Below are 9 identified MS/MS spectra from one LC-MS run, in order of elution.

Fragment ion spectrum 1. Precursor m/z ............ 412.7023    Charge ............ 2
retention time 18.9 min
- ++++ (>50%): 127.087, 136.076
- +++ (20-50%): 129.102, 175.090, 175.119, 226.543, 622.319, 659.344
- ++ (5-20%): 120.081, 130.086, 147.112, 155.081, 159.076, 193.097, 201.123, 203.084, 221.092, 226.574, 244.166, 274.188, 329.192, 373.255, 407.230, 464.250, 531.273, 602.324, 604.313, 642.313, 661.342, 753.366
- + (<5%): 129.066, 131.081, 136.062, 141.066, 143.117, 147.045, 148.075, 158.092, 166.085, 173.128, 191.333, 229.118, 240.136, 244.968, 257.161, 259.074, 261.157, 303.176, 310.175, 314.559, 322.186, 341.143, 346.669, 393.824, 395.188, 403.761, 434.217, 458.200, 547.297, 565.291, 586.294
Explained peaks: 147.11 y1 +K, 310.18 y2 +Y, 407.23 y3 +P, 464.25 y4 +G, 565.29 y5 +T, 622.32 y6 +G, 753.37 y7 +M, 203.08 b2 +AM, 129.10 y1-18, 130.09 y1-17, 604.31 y6-18, 175.09 a2, 136.08 Y immonium
Leading candidate: AMGTGPYK, probability 0.99
Intensity explained: 44%; Bond coverage: 7 of 7; From protein: ABC transporter substrate-binding protein (CBS1_09695, A0ABX5QTY2); Protein positions: 252-259; Precursor neutral mass: 823.390 Da; Specificity: one end was not made by the enzyme

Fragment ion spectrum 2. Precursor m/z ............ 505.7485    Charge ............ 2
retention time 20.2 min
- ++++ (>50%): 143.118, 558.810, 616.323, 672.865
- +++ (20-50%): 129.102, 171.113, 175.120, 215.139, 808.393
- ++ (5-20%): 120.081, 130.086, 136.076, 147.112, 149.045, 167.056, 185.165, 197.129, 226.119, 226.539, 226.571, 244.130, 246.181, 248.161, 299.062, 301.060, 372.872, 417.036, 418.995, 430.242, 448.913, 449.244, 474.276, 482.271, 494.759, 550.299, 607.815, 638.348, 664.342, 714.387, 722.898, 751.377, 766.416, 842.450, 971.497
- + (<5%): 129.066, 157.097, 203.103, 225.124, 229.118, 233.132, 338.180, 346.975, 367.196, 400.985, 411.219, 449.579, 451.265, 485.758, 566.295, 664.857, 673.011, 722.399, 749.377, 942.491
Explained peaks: 175.12 y1 +R, 338.18 y2 +Y, 451.27 y3 +I, 566.30 y4 +D, 751.38 y6 +GQ, 808.39 y7 +G, 203.10 b2 +TT, 136.08 Y immonium
Leading candidate: TTGGQDIYR, probability 0.85
Intensity explained: 10%; Bond coverage: 6 of 8; From protein: O-antigen ligase family protein (CBS1_09395, A0AAE6CEF7); Protein positions: 796-804; Precursor neutral mass: 1009.482 Da; Specificity: one end was not made by the enzyme

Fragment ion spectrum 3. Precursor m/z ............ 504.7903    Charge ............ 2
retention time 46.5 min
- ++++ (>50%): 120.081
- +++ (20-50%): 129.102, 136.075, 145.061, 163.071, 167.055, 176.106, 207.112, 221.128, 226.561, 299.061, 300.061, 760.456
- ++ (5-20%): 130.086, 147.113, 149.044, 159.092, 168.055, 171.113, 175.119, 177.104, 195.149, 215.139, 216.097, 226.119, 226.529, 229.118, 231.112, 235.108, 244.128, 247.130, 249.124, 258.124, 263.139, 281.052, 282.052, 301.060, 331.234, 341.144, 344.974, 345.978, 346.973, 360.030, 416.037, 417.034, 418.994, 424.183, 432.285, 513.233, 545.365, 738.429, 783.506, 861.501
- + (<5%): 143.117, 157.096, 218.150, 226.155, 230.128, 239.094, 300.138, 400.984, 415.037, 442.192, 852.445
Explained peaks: 147.11 y1 +K, 218.15 y2 +A, 331.23 y3 +L, 432.29 y4 +T, 545.37 y5 +L, 760.46 y7 +SQ, 861.50 y8 +T, 249.12 b2 +FT, 129.10 y1-18, 130.09 y1-17, 231.11 b2-18, 221.13 a2, 120.08 F immonium
Leading candidate: FTSQLTLAK, probability 0.99
Intensity explained: 30%; Bond coverage: 7 of 8; From protein: Branched-chain amino acid ABC transporter substrate-binding protein (CBS1_07665, A0ABX5QSY0); Protein positions: 201-209; Precursor neutral mass: 1007.566 Da; Specificity: one end was not made by the enzyme

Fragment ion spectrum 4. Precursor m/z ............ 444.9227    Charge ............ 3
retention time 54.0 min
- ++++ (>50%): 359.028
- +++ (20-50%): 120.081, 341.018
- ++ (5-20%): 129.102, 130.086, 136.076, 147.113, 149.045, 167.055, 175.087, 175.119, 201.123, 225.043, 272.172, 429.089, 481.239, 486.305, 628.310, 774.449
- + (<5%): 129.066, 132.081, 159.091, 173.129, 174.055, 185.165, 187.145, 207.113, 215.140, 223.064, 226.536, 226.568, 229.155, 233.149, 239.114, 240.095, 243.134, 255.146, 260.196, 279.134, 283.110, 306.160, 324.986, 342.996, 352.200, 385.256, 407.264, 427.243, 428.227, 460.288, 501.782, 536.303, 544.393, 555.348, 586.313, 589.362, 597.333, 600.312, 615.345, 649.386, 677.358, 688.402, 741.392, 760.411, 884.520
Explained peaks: 175.12 y1 +R, 272.17 y2 +P, 385.26 y3 +L, 486.31 y4 +T, 615.35 y5 +E, 555.35 b5, 255.15 y2-17, 597.33 y5-18, 136.08 Y immonium
Leading candidate: KLEIAYETLPR, probability 0.90
Intensity explained: 13%; Bond coverage: 6 of 10; From protein: PAS domain S-box protein (CBS1_03105, A0ABX5QUS3); Protein positions: 318-328; Precursor neutral mass: 1331.746 Da; Specificity: one end was not made by the enzyme

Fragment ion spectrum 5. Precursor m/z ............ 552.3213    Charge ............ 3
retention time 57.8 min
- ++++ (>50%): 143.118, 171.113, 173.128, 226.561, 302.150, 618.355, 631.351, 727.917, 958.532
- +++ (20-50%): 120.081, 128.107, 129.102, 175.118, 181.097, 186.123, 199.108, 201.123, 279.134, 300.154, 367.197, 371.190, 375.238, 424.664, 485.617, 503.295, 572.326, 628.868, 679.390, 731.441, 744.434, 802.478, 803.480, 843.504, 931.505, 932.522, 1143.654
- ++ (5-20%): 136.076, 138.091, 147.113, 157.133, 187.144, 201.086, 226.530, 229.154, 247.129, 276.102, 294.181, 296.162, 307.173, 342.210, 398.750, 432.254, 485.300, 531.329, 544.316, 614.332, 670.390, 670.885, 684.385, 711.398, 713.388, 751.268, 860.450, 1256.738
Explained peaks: 175.12 y1 +R, 375.24 y3 +SL, 503.30 y4 +Q, 631.35 y5 +Q, 744.43 y6 +L, 843.50 y7 +V, 958.53 y8 +D, 1143.65 y10 +GK, 572.33 y10^2+, 1256.74 y11 +L, 628.87 y11^2+, 679.39 y12^2+ +T, 727.92 y13^2+ +P, 485.62 y13^3+, 201.12 b2 +VT, 684.39 b13^2+, 614.33 y5-17, 307.17 y5-18^2+, 670.39 y12-18^2+, 670.89 y12-17^2+, 173.13 a2, 300.15 int. TPT
Leading candidate: VTPTLGKDVLQQSLR, probability 0.99
Intensity explained: 39%; Bond coverage: 12 of 14; From protein: Protein translocase subunit SecD (secD, A0ABX5QSF9); Protein positions: 299-313; Precursor neutral mass: 1653.942 Da; Specificity: one end was not made by the enzyme

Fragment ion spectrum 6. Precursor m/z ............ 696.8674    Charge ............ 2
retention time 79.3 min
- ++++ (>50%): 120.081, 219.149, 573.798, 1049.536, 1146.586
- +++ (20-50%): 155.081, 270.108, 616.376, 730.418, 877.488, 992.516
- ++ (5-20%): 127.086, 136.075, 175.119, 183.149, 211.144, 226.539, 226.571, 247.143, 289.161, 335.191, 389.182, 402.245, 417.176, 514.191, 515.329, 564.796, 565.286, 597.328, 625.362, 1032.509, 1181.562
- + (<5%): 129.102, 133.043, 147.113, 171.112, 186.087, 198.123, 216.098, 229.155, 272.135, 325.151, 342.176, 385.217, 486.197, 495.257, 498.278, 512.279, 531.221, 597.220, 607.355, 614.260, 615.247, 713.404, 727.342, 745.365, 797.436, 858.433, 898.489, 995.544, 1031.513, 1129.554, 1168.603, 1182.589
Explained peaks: 175.12 y1 +R, 289.16 y2 +N, 402.25 y3 +I, 515.33 y4 +L, 616.38 y5 +T, 730.42 y6 +N, 877.49 y7 +F, 992.52 y8 +D, 1049.54 y9 +G, 1146.59 y10 +P, 573.80 y10^2+, 247.14 b2 +FV, 272.14 y2-17, 385.22 y3-17, 1032.51 y9-17, 1129.55 y10-17, 564.80 y10-18^2+, 565.29 y10-17^2+, 219.15 a2, 127.09 int. PG-28, 155.08 int. PG, 216.10 int. NT, 270.11 int. PGD, 417.18 int. PGDF, 531.22 int. PGDFN, 120.08 F immonium
Leading candidate: FVPGDFNTLINR, probability 0.99
Intensity explained: 79%; Bond coverage: 10 of 11; From protein: Peptide ABC transporter substrate-binding protein (CBS1_06675, A0ABX5QSF3); Protein positions: 440-451; Precursor neutral mass: 1391.720 Da; Specificity: one end was not made by the enzyme

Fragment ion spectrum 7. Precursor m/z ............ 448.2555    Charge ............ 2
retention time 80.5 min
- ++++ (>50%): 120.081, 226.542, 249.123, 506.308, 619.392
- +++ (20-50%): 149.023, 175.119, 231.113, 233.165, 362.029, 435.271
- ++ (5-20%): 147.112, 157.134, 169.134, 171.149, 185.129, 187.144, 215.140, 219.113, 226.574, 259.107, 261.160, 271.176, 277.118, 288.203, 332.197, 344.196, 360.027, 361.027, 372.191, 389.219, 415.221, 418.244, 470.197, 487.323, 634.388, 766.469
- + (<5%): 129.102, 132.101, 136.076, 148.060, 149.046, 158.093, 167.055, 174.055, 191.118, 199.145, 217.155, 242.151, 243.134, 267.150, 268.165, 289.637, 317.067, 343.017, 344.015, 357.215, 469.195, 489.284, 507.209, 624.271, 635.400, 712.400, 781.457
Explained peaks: 175.12 y1 +R, 288.20 y2 +I, 435.27 y3 +F, 506.31 y4 +A, 619.39 y5 +L, 277.12 b2 +EF, 158.09 y1-17, 271.18 y2-17, 418.24 y3-17, 489.28 y4-17, 259.11 b2-18, 372.19 b3-18, 249.12 a2, 157.13 int. LA-28, 185.13 int. LA, 191.12 int. AF-28, 219.11 int. AF, 233.17 int. FL-28, 261.16 int. FL, 332.20 int. FLA, 120.08 F immonium
Leading candidate: EFLAFIR, probability 0.99
Intensity explained: 59%; Bond coverage: 5 of 6; From protein: Sodium ion-translocating decarboxylase subunit beta (CBS1_05675, A0ABX5QS03); Protein positions: 4-10; Precursor neutral mass: 894.496 Da; Specificity: one end was not made by the enzyme

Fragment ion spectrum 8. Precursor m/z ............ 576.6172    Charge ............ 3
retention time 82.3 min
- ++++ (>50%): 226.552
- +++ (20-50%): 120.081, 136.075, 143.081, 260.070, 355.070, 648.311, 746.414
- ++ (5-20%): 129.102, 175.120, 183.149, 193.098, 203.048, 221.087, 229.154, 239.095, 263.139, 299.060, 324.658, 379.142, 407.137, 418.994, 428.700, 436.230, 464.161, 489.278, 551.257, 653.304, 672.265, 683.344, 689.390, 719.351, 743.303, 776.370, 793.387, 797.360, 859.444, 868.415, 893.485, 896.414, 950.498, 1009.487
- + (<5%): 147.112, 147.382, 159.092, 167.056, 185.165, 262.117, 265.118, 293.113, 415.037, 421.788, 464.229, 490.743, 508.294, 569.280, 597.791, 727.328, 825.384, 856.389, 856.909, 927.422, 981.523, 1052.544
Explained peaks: 175.12 y1 +R, 436.23 y3 +FN, 551.26 y4 +D, 648.31 y5 +P, 324.66 y5^2+, 719.35 y6 +A, 683.34 y12^2+, 793.39 y14^2+ +GY, 143.08 b2 +AA, 825.38 b8, 896.41 b9 +A, 1009.49 b10 +L, 868.42 a9, 120.08 F immonium, 136.08 Y immonium
Leading candidate: AAGYETPLALAPDFNR + a sodium ion in place of a proton (+21.982 Da) (site open), probability 0.90
From protein: ABC transporter substrate-binding protein (CBS1_05495, A0ABX5QRX1); Protein positions: 175-190; Precursor neutral mass: 1726.830 Da

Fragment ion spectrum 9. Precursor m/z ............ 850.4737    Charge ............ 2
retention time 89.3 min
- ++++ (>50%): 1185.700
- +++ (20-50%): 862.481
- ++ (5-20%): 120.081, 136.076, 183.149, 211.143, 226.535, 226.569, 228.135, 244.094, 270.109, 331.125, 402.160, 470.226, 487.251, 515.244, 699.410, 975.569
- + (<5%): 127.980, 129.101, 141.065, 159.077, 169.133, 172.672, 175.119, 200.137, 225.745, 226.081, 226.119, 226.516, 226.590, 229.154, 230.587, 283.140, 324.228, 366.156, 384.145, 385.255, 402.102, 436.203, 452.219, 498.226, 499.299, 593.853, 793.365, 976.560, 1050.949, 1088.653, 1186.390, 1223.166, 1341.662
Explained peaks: 175.12 y1 +R, 385.26 y3 +PL, 499.30 y4 +N, 699.41 y6 +TV, 862.48 y7 +Y, 975.57 y8 +I, 1088.65 y9 +L, 1185.70 y10 +P, 159.08 b2 +AS, 402.16 b4 +EN, 515.24 b5 +L, 141.07 b2-18, 270.11 b3-18, 384.15 b4-18, 498.23 b5-17, 487.25 a5, 183.15 int. LP-28, 200.14 int. NL-28, 211.14 int. LP, 226.08 int. EN-18, 228.14 int. NL, 244.09 int. EN, 324.23 int. LPL, 331.13 int. SEN, 136.08 Y immonium
Leading candidate: ASENLPLIYTVNPLR, probability 0.99
Intensity explained: 72%; Bond coverage: 10 of 14; From protein: Peptide ABC transporter substrate-binding protein (CBS1_06675, A0ABX5QSF3); Protein positions: 538-552; Precursor neutral mass: 1698.933 Da; Specificity: one end was not made by the enzyme

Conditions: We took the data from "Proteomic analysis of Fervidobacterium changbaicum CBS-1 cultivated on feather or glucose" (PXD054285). Species: Fervidobacterium changbaicum. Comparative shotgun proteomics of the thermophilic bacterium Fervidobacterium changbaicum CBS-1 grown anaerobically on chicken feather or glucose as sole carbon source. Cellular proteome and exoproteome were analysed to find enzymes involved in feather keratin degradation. The peptides come from proteins digested with trypsin. What were the spectra measured on? Orbitrap Exploris 480.